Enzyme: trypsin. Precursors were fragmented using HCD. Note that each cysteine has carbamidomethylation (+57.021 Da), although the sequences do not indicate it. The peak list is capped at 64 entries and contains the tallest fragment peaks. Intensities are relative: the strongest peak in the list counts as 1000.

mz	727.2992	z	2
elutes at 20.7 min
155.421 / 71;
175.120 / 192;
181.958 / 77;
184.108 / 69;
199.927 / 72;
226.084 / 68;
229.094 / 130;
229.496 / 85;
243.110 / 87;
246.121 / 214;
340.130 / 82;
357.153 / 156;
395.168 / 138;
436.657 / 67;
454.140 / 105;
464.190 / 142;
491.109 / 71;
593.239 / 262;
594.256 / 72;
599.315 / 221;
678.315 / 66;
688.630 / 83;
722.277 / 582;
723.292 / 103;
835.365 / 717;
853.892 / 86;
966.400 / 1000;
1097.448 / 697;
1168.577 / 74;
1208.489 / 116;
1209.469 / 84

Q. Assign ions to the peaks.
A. 175.120 = y1 +R; 464.190 = y3 +CE; 593.239 = y4 +E; 722.277 = y5 +E; 835.365 = y6 +I; 966.400 = y7 +M; 1097.448 = y8 +M; 229.094 = b3 +GGN; 357.153 = b4 +Q; 1208.489 = y9-17; 340.130 = b4-17; 243.110 = int NQ

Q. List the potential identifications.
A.
#1 GGNQMMIEECER: 0.99

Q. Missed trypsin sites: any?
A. No site was missed.

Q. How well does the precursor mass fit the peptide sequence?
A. The calculated value is m/z 727.2971, and the resulting error is +2.9 ppm.

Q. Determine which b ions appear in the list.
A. b3 and b4.

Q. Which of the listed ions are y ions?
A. y1, y3, y4, y5, y6, y7 and y8.